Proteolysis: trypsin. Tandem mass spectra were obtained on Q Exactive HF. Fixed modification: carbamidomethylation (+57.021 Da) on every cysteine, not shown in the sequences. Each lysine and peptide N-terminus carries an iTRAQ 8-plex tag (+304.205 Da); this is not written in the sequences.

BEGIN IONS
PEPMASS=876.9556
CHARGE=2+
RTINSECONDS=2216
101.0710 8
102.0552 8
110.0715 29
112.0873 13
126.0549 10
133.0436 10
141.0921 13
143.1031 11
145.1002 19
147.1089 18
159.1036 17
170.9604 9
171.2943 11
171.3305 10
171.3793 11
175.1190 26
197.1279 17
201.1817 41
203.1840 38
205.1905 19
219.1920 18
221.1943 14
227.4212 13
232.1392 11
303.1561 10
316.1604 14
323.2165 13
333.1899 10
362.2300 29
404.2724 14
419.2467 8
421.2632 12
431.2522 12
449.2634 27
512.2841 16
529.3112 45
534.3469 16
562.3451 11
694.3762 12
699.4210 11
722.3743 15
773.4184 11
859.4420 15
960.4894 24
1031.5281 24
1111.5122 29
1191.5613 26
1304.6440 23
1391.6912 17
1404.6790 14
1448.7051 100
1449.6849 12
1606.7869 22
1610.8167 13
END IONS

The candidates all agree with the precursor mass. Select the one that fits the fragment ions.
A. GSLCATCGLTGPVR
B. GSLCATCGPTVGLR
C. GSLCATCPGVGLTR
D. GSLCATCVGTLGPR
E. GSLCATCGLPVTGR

Choose E, GSLCATCGLPVTGR.

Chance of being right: 99%
Fragment matches: 112.0873 = immonium R-17, 133.0436 = immonium C(cam), 175.1190 = y1, 197.1279 = PV internal, 232.1392 = y2, 316.1604 = y3-17, 333.1899 = y3, 362.2300 = b1, 421.2632 = a2, 431.2522 = b2-18, 449.2634 = b2, 512.2841 = y5-17, 529.3112 = y5, 534.3469 = a3, 562.3451 = b3, 699.4210 = y7, 722.3743 = b4, 859.4420 = y8, 960.4894 = y9, 1031.5281 = y10, 1111.5122 = b8, 1191.5613 = y11, 1304.6440 = y12, 1391.6912 = y13